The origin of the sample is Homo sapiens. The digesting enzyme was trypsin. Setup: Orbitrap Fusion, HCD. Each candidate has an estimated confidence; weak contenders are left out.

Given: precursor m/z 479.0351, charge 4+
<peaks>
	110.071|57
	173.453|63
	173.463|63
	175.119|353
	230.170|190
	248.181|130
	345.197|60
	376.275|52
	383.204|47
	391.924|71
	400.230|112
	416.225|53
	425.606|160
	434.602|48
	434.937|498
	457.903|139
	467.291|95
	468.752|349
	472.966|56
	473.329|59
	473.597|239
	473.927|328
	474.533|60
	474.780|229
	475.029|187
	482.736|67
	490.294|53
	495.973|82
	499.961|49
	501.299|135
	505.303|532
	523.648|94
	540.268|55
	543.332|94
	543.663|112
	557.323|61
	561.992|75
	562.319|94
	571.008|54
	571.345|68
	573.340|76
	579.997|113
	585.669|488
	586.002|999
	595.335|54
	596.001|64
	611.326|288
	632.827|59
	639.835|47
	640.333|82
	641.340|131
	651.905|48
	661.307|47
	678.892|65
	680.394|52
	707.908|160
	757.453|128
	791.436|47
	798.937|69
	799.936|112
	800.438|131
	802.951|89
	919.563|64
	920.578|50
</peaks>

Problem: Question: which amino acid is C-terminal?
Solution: It is arginine (R).

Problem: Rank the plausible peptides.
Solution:
1) (+229.16)-DK(+229.16)K(+229.16)NEPNPQR - almost certain

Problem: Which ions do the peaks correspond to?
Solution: 175.119 -> y1 | 230.170 -> cleaved tag | 345.197 -> b1 | 383.204 -> y3-NH3 | 391.924 -> b4+++ | 400.230 -> y3 | 434.937 -> b5+++ | 467.291 -> b6+++ | 474.533 -> parent-H2O++++ | 474.780 -> parent-NH3++++ | 475.029 -> parent-NH3++++ 13C | 505.303 -> b7+++ | 523.648 -> y9+++ | 611.326 -> y5 | 651.905 -> b5++ | 757.453 -> b7++